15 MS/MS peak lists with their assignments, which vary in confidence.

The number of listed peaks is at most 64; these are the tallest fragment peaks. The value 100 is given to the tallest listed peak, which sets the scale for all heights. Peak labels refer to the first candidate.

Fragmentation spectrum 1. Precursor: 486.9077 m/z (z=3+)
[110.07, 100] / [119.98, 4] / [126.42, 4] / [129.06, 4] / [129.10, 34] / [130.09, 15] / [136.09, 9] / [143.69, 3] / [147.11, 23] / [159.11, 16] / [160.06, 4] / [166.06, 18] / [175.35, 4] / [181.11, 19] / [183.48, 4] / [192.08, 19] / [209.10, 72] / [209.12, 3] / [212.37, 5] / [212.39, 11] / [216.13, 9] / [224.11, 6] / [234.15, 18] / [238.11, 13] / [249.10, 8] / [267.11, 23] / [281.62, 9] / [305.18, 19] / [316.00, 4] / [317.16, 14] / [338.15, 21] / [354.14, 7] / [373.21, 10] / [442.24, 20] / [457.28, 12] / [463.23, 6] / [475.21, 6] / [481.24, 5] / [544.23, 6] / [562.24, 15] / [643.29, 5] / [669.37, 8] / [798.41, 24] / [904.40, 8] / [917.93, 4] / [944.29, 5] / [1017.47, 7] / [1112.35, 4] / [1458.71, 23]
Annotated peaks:
- 147.11: y_1 +K
- 234.15: y_2 +S
- 305.18: y_3 +A
- 442.24: y_4 +H
- 669.37: y_6 +NL
- 798.41: y_7 +E
- 463.23: y_12³⁺
- 209.10: b_2 +AH
- 338.15: b_3 +E
- 475.21: b_4 +H
- 238.11: b_4²⁺
- 562.24: b_5 +S
- 281.62: b_5²⁺
- 904.40: b_8 +VEN
- 1017.47: b_9 +L
- 129.10: y_1-H2O
- 130.09: y_1-NH3
- 216.13: y_2-H2O
- 544.23: b_5-H2O
- 643.29: b_6-H2O
- 181.11: a_2
- 481.24: parent-NH3³⁺
- 1458.71: parent
- 249.10: HE-H2O internal
- 267.11: HE internal
- 354.14: EHS internal
- 110.07: H immonium
Peptide candidates: {"AHEHSVENLHASK": "very strong, 99%"}
Chemical formula: C61H95N21O21 | Backbone bonds with an ion: 12 of 12 | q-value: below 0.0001

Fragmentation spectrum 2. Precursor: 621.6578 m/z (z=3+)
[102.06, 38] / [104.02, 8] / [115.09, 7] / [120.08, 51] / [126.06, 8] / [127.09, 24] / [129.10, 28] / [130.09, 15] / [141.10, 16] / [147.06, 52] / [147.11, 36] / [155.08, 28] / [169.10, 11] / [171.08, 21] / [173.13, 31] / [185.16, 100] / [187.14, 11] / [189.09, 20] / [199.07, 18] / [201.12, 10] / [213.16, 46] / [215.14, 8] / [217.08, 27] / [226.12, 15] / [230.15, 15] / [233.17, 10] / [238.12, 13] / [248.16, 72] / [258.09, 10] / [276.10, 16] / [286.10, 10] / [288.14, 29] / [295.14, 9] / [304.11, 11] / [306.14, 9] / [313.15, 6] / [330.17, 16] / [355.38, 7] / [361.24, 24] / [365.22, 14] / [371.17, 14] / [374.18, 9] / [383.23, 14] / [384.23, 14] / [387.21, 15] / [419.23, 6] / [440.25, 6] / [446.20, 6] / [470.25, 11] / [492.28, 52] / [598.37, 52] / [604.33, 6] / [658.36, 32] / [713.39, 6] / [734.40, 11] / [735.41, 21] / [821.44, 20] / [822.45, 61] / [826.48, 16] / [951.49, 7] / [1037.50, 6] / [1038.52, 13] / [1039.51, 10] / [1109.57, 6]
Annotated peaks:
- 147.11: y_1 +K
- 248.16: y_2 +T
- 361.24: y_3 +L
- 492.28: y_4 +M
- 734.40: y_6 +IE
- 821.44: y_7 +S
- 213.16: b_2 +IV
- 387.21: b_3 +C[+71.0371]
- 658.36: b_6 +TIG
- 129.10: y_1-H2O
- 130.09: y_1-NH3
- 230.15: y_2-H2O
- 470.25: b_4-H2O
- 185.16: a_2
- 226.12: GPA internal
- 286.10: SES-H2O internal
- 304.11: SES internal
- 313.15: GPAS internal
- 330.17: ESI internal
- 374.18: IEM internal
- 102.06: E immonium
Peptide candidates: {"IVC[+71.0371]TIGPASESIEMLTK": "strong, 90%"}

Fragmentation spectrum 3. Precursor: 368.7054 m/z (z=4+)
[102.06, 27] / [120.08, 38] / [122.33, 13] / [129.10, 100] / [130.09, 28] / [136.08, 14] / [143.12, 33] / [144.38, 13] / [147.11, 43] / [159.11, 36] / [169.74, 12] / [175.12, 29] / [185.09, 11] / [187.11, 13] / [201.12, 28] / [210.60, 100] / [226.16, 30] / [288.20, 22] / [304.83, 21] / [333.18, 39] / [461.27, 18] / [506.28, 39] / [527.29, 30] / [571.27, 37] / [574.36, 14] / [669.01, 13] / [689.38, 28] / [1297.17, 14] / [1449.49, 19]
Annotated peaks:
- 147.11: y_1 +K
- 333.18: y_3 +GE
- 461.27: y_4 +K
- 574.36: y_5 +I
- 689.38: y_6 +D
- 226.16: b_2 +KP
- 571.27: b_5 +EDT
- 506.28: b_9²⁺
- 129.10: y_1-H2O
- 130.09: y_1-NH3
- 102.06: E immonium
Peptide candidates: {"KPEDTIVDIKGEK": "very strong, 99%"}
Chemical formula: C64H110N16O23 | Backbone bonds with an ion: 7 of 12 | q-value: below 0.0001

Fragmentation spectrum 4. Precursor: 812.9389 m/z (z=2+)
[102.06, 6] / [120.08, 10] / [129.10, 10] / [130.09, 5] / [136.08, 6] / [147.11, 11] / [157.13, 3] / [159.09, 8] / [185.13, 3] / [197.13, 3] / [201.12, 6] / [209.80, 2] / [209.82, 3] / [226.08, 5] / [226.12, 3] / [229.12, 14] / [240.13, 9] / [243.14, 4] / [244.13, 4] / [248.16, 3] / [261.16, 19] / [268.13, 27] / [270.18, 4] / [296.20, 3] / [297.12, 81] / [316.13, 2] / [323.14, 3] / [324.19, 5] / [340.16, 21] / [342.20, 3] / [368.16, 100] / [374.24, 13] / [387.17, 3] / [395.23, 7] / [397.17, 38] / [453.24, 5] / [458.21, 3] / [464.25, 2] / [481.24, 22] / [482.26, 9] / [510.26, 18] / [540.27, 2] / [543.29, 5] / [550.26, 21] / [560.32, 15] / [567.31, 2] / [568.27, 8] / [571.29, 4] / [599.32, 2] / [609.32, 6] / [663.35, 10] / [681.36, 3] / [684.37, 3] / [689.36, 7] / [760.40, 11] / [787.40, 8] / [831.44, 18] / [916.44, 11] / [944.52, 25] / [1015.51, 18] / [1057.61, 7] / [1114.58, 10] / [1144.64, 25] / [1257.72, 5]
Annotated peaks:
- 147.11: y_1 +K
- 261.16: y_2 +N
- 374.24: y_3 +L
- 560.32: y_4 +W
- 689.36: y_5 +E
- 760.40: y_6 +A
- 831.44: y_7 +A
- 944.52: y_8 +L
- 1057.61: y_9 +I
- 1144.64: y_10 +S
- 1257.72: y_11 +L
- 226.08: b_2 +[Gln->pyro-Glu]-QN
- 297.12: b_3 +A
- 368.16: b_4 +A
- 481.24: b_5 +L
- 568.27: b_6 +S
- 681.36: b_7 +I
- 129.10: y_1-H2O
- 130.09: y_1-NH3
- 244.13: y_2-NH3
- 543.29: y_4-NH3
- 464.25: y_8-NH3²⁺
- 550.26: b_6-H2O
- 663.35: b_7-H2O
- 340.16: a_4
- 157.13: AL-CO internal
- 185.13: AL internal
- 201.12: LS internal
- 316.13: EW internal
- 387.17: AEW internal
- 458.21: AAEW internal
- 102.06: E immonium
- 159.09: W immonium
Peptide candidates: {"[Gln->pyro-Glu]-QNAALSILAAEWLNK": "very strong, 99%"}
Chemical formula: C74H117N19O22 | Backbone bonds with an ion: 13 of 14 | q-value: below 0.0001

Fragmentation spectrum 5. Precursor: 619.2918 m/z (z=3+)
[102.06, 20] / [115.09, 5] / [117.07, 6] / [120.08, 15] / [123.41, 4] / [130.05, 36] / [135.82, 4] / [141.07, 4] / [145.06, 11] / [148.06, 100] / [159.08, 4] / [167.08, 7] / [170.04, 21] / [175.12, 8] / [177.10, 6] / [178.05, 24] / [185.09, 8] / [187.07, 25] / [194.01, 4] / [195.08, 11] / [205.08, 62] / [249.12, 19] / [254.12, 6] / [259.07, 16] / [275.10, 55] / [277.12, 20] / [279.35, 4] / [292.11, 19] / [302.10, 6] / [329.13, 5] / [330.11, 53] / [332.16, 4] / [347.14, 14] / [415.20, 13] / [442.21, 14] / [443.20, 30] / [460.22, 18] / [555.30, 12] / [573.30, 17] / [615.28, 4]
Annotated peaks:
- 148.06: y_1 +E
- 205.08: y_2 +G
- 145.06: b_2 +SG
- 130.05: y_1-H2O
- 187.07: y_2-H2O
- 117.07: a_2
- 102.06: E immonium
- 120.08: F immonium
Peptide candidates: {"SGGSFRC[+71.0371]C[+71.0371]TMPLIRGE": "weak, 60%"}

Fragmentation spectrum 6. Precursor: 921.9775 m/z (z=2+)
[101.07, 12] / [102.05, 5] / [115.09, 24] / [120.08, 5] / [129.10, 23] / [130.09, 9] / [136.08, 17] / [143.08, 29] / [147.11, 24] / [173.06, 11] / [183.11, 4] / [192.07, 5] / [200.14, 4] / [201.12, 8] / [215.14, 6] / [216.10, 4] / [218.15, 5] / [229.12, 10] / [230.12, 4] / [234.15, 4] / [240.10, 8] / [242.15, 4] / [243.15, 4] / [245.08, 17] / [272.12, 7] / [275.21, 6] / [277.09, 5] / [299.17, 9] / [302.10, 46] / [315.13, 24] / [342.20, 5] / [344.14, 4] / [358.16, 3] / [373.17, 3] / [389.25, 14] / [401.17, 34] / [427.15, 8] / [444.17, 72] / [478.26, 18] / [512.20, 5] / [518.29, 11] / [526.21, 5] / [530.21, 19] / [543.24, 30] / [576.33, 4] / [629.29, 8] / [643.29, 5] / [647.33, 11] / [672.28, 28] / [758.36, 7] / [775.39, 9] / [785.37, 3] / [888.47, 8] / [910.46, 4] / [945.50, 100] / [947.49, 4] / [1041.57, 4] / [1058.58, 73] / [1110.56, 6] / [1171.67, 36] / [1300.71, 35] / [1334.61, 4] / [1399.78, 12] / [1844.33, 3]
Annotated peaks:
- 147.11: y_1 +K
- 218.15: y_2 +A
- 945.50: y_9
- 1058.58: y_10 +I
- 1171.67: y_11 +L
- 1300.71: y_12 +E
- 245.08: b_2 +DE
- 543.24: b_5 +QGL
- 672.28: b_6 +E
- 785.37: b_7 +L
- 129.10: y_1-H2O
- 130.09: y_1-NH3
- 200.14: y_2-H2O
- 201.12: y_2-NH3
- 1041.57: y_10-NH3
- 526.21: b_5-NH3
- 299.17: QGL internal
- 315.13: EQG internal
- 101.07: Q immonium
- 102.05: E immonium
Peptide candidates: {"DEQGLELINVTGEINAK": "weak, 50%", "DEQGLLEINVTGEINAK": "very weak, 25%"}
The peaks leave doubt about the order of one residue pair.

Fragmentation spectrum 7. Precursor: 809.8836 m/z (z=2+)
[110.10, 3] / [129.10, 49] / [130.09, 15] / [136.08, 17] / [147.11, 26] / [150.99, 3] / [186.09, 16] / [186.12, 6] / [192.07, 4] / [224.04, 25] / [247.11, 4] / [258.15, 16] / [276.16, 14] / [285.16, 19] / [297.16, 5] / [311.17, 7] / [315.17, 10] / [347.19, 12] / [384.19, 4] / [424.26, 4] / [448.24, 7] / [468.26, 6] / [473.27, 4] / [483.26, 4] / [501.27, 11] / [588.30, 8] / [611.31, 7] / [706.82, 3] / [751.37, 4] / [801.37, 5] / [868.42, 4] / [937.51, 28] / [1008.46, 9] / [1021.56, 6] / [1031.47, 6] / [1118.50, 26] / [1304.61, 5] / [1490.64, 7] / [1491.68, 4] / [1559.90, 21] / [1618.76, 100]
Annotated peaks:
- 147.11: y_1 +K
- 276.16: y_2 +E
- 347.19: y_3 +A
- 448.24: y_4 +T
- 611.31: y_5 +Y
- 868.42: y_8 +GAE
- 1031.47: y_9 +Y
- 1118.50: y_10 +S
- 1304.61: y_12 +SV
- 1490.64: y_14 +GE
- 186.12: b_2 +KG
- 315.17: b_3 +E
- 501.27: b_5 +SV
- 588.30: b_6 +S
- 751.37: b_7 +Y
- 1008.46: b_10 +GAE
- 129.10: y_1-H2O
- 130.09: y_1-NH3
- 258.15: y_2-H2O
- 297.16: b_3-H2O
- 384.19: b_4-H2O
- 483.26: b_5-H2O
- 801.37: parent-NH3²⁺
- 1618.76: parent
- 136.08: Y immonium
Peptide candidates: {"KGESVSYGAEYTAEK": "very strong, 99%"}
Chemical formula: C70H107N17O27 | Backbone bonds with an ion: 11 of 14 | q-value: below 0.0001

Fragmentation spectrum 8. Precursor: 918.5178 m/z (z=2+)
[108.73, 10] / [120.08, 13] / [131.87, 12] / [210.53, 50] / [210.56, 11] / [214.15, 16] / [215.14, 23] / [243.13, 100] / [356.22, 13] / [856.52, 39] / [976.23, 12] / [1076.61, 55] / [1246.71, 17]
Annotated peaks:
- 856.52: y_8
- 1076.61: y_10 +GY
- 1246.71: y_12 +GL
- 243.13: b_2 +LE
- 356.22: b_3 +I
- 215.14: a_2
- 120.08: F immonium
Peptide candidates: {"LEIFSGLGYPVLLATSR": "strong, 90%"}
Chemical formula: C86H138N20O24 | Backbone bonds with an ion: 5 of 16 | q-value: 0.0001

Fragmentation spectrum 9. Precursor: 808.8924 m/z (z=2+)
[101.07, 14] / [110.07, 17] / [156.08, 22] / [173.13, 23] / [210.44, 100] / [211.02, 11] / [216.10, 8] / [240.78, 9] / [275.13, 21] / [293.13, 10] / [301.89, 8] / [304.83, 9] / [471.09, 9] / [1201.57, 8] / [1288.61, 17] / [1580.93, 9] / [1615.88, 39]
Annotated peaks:
- 156.08: y_1 +H
- 293.13: y_2 +H
- 1201.57: y_10
- 1288.61: y_11 +S
- 275.13: y_2-H2O
- 173.13: a_2
- 101.07: Q immonium
- 110.07: H immonium
Peptide candidates: {"TVQSPQNNNELVHH": "strong, 90%"}
Chemical formula: C67H105N23O24 | Backbone bonds with an ion: 4 of 13 | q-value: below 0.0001

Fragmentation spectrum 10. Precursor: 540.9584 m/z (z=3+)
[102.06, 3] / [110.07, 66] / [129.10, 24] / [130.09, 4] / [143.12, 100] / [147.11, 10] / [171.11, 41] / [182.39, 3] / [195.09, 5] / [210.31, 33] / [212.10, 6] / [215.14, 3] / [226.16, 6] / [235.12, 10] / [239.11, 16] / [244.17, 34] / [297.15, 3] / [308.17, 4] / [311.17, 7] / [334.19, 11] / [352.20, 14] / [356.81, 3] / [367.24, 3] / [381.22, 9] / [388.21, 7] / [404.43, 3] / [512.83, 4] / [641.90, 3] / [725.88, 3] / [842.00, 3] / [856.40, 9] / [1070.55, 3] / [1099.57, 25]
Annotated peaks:
- 147.11: y_1 +K
- 244.17: y_2 +P
- 381.22: y_3 +H
- 1099.57: y_10
- 725.88: y_13²⁺ +LTH
- 171.11: b_2 +AV
- 129.10: y_1-H2O
- 130.09: y_1-NH3
- 226.16: y_2-H2O
- 367.24: b_4-H2O
- 143.12: a_2
- 215.14: LT internal
- 235.12: HP internal
- 239.11: TH internal
- 297.15: PAQ internal
- 334.19: LTH-H2O internal
- 352.20: LTH internal
- 388.21: LHH internal
- 110.07: H immonium
Peptide candidates: {"AVLTHPAQGDLHHPK": "strong, 90%"}
Chemical formula: C72H113N23O20 | Backbone bonds with an ion: 5 of 14 | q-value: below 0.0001

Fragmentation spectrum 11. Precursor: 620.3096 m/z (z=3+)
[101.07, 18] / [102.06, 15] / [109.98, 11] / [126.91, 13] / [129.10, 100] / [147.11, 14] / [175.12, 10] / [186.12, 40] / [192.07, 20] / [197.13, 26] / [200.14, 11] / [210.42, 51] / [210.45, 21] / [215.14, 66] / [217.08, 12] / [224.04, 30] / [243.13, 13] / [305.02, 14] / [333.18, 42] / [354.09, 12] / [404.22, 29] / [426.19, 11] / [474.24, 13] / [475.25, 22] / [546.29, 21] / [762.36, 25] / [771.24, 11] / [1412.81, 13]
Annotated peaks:
- 333.18: y_3 +GKE
- 404.22: y_4 +A
- 475.25: y_5 +A
- 546.29: y_6 +A
- 762.36: y_8 +SE
- 243.13: b_2 +EI
- 426.19: b_4-H2O
- 102.06: a_1
- 215.14: a_2
- 101.07: Q immonium
Peptide candidates: {"EINSQLLNGQSEAAAGKE": "strong, 90%"}
Chemical formula: C76H127N23O31 | Backbone bonds with an ion: 6 of 17 | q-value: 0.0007

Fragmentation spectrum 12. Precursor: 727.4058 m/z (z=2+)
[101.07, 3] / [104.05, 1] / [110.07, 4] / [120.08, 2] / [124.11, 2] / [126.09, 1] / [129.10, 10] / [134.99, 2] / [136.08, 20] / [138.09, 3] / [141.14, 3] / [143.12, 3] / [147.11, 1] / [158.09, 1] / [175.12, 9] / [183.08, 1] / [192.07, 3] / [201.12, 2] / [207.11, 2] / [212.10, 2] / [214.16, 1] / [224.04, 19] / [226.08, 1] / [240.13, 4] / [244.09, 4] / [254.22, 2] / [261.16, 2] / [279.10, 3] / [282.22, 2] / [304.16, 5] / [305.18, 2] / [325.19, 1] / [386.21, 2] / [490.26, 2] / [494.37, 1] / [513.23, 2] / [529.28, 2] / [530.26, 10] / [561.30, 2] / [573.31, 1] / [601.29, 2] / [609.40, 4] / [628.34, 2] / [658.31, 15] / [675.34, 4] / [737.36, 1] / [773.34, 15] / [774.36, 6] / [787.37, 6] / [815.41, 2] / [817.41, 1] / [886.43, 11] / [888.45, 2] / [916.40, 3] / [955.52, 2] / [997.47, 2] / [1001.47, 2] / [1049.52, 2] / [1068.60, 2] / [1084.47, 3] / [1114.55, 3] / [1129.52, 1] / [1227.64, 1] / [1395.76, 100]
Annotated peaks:
- 175.12: y_1 +R
- 529.28: y_5
- 628.34: y_6 +V
- 955.52: y_9 +DLV
- 1068.60: y_10 +I
- 386.21: b_3 +EKQ
- 158.09: y_1-NH3
- 240.13: b_2-H2O
- 101.07: Q immonium
Peptide candidates: {"EKQIDLVVGPEAR": "strong, 85%"}
Chemical formula: C63H108N18O21 | Backbone bonds with an ion: 5 of 12 | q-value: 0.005

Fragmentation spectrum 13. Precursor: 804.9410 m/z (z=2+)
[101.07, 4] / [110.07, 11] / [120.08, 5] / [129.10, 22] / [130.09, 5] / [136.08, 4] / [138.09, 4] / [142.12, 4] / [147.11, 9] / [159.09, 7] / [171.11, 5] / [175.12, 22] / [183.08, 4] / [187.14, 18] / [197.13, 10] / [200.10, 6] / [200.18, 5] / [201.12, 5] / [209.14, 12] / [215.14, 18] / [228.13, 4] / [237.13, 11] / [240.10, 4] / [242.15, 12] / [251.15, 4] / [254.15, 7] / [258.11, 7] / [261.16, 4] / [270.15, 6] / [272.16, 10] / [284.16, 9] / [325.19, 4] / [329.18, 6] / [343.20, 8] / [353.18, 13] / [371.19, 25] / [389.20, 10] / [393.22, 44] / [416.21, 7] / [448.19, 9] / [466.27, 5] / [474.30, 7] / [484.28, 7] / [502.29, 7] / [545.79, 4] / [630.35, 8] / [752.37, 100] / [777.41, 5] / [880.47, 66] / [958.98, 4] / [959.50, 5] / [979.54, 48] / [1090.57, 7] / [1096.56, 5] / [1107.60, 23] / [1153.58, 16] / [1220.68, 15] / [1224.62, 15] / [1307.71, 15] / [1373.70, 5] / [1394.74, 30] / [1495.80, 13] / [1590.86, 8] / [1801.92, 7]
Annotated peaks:
- 175.12: y_1 +R
- 393.22: y_3 +FA
- 752.37: y_6 +PFD
- 880.47: y_7 +K
- 979.54: y_8 +V
- 1107.60: y_9 +Q
- 1220.68: y_10 +L
- 1307.71: y_11 +S
- 1394.74: y_12 +S
- 1495.80: y_13 +T
- 215.14: b_2 +LT
- 389.20: b_4 +SS
- 502.29: b_5 +L
- 630.35: b_6 +Q
- 1090.57: y_9-NH3
- 545.79: y_9-NH3²⁺
- 197.13: b_2-H2O
- 284.16: b_3-H2O
- 371.19: b_4-H2O
- 484.28: b_5-H2O
- 187.14: a_2
- 474.30: a_5
- 201.12: SL internal
- 228.13: QV internal
- 242.15: LQ internal
- 329.18: SLQ internal
- 416.21: SSLQ internal
- 101.07: Q immonium
- 120.08: F immonium
Peptide candidates: {"LTSSLQVKPFDFAR": "very strong, 99%"}
Chemical formula: C74H117N19O21 | Backbone bonds with an ion: 10 of 13 | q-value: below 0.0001

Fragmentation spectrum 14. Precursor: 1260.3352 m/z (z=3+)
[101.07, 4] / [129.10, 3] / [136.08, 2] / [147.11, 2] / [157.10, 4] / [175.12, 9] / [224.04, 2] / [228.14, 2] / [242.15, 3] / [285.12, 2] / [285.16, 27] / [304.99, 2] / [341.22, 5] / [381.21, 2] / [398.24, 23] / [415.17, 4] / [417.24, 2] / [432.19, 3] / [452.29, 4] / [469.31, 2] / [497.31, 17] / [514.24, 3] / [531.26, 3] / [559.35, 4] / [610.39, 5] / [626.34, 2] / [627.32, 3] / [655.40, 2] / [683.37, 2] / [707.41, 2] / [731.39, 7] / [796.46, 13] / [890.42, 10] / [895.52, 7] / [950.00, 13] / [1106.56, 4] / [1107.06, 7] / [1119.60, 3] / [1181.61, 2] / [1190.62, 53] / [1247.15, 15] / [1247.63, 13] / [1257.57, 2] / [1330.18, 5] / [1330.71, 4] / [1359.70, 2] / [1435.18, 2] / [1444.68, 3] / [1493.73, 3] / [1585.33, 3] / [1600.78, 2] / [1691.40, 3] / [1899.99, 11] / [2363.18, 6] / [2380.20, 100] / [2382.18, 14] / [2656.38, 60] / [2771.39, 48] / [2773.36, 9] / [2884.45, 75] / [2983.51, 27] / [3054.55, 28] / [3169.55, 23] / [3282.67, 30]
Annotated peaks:
- 175.12: y_1 +R
- 417.24: y_3 +IE
- 890.42: y_7
- 950.00: y_17²⁺
- 1106.56: y_20²⁺ +PTD
- 2380.20: y_22 +PA
- 1190.62: y_22²⁺
- 1247.15: y_23²⁺ +L
- 2656.38: y_24 +Y
- 2771.39: y_25 +D
- 2884.45: y_26 +L
- 2983.51: y_27 +V
- 3054.55: y_28 +A
- 3169.55: y_29 +D
- 1585.33: y_29²⁺
- 3282.67: y_30 +L
- 1691.40: y_31²⁺ +V
- 157.10: b_2 +GV
- 285.16: b_3 +Q
- 398.24: b_4 +L
- 497.31: b_5 +V
- 610.39: b_6 +L
- 796.46: b_8 +DA
- 895.52: b_9 +V
- 2363.18: y_22-NH3
- 1181.61: y_22-H2O²⁺
- 381.21: b_4-NH3
- 707.41: b_7-H2O
- 1330.71: b_26-NH3²⁺
- 129.10: a_2
- 228.14: VQ internal
- 242.15: QL internal
- 341.22: VQL internal
- 101.07: Q immonium
- 136.08: Y immonium
- 1107.06: y_20²⁺ 13C
Peptide candidates: {"GVQLVLDAVLDYLPAPTDVAAIKGTRPDTNEEIER": "very strong, 99%"}
Chemical formula: C166H272N44O56 | Backbone bonds with an ion: 17 of 34 | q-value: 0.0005

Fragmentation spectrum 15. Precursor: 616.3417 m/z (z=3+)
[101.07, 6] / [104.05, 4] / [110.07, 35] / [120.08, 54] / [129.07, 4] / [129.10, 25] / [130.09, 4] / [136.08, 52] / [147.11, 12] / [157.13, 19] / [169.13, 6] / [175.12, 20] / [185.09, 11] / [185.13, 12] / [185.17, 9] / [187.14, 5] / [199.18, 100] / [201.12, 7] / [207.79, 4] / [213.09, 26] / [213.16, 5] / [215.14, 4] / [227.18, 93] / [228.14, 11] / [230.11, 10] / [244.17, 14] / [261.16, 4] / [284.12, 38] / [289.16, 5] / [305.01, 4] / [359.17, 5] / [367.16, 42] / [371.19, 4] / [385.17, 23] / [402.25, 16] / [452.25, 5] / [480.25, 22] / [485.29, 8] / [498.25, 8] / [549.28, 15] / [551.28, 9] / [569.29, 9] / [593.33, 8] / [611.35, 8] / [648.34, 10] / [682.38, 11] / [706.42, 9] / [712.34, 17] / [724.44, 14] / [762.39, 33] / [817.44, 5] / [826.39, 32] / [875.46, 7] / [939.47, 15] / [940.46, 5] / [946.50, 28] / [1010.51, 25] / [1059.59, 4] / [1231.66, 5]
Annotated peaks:
- 175.12: y_1 +R
- 289.16: y_2 +N
- 402.25: y_3 +L
- 549.28: y_4 +M[Oxidation]
- 712.34: y_5 +Y
- 826.39: y_6 +N
- 939.47: y_7 +L
- 1010.51: y_8 +A
- 648.34: y_11²⁺ +ATI
- 227.18: b_2 +II
- 485.29: y_4-CH4SO
- 762.39: y_6-CH4SO
- 1059.59: y_9-CH4SO
- 706.42: b_7-H2O
- 199.18: a_2
- 157.13: IA-CO internal
- 185.09: PD-CO internal
- 185.13: IA internal
- 187.14: TI-CO internal
- 213.09: PD internal
- 215.14: TI internal
- 228.14: LN internal
- 284.12: PDA internal
- 385.17: PDAT internal
- 569.29: PDATIA internal
- 104.05: M immonium
- 136.08: Y immonium
Peptide candidates: {"IILPDATIALNYM[Oxidation]LNR": "very strong, 99%"}
Chemical formula: C83H139N21O24S | Backbone bonds with an ion: 10 of 15 | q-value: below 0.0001

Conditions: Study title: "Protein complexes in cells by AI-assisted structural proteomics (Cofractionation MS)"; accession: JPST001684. Organism(s): Bacillus subtilis subsp. subtilis str. 168. Cleaved with trypsin. The data come from Q Exactive.